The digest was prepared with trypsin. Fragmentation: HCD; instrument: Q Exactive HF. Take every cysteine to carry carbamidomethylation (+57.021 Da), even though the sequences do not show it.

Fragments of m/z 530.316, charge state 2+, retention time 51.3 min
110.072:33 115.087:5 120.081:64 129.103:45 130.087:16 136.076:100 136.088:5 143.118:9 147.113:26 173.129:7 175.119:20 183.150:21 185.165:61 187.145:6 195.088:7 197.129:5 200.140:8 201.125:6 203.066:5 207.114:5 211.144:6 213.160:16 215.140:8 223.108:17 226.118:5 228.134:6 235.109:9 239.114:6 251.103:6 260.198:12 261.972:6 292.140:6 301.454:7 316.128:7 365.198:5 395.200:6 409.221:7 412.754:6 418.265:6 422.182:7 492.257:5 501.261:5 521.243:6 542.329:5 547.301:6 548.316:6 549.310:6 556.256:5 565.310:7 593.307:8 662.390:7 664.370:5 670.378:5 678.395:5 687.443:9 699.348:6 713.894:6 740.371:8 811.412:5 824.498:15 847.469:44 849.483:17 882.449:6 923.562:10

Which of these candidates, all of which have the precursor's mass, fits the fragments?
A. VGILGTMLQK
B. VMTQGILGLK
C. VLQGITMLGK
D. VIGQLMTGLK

D (VIGQLMTGLK). b and y ions matched to peaks: 1 for A, 2 for B, 5 for C and 7 for D.

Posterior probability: 99%
Annotation: 185.17 a2 | 129.10 y1-18 | 847.47 y8 | 147.11 y1 | 130.09 y1-17 | 213.16 b2 | 260.20 y2 | 662.39 y6 | 549.31 y5 | 418.27 y4